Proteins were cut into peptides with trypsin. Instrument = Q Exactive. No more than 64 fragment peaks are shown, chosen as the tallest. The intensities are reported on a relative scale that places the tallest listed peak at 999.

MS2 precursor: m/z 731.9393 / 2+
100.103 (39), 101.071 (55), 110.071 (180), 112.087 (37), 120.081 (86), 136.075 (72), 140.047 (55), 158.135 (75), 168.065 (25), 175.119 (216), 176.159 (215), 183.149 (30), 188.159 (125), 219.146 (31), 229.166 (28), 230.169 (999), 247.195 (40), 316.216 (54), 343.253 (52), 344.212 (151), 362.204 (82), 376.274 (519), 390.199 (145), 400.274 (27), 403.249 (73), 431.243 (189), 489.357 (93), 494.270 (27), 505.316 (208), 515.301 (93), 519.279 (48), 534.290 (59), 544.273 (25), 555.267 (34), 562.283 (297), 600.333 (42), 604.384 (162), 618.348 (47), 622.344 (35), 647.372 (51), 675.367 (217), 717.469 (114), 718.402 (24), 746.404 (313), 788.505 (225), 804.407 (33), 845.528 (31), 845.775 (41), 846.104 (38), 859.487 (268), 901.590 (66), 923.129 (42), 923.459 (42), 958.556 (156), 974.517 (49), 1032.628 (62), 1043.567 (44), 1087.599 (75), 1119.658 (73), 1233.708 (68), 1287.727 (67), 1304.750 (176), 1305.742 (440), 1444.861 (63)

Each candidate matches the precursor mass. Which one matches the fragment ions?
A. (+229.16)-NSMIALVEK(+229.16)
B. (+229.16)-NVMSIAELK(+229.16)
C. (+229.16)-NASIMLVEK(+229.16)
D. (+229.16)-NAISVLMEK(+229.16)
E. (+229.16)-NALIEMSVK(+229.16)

A. The counts of b and y ions that match are 16 for A, 6 for B, 10 for C, 6 for D and 4 for E.

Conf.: very strong, 99%
Fragment assignments: 230.169 tag ion, 316.216 a1, 344.212 b1, 376.274 y1, 403.249 a2, 431.243 b2, 505.316 y2, 534.290 a3, 544.273 b3-H2O, 562.283 b3, 604.384 y3, 647.372 a4, 675.367 b4, 717.469 y4, 746.404 b5, 788.505 y5, 859.487 b6, 901.590 y6, 958.556 b7, 1032.628 y7, 1087.599 b8, 1119.658 y8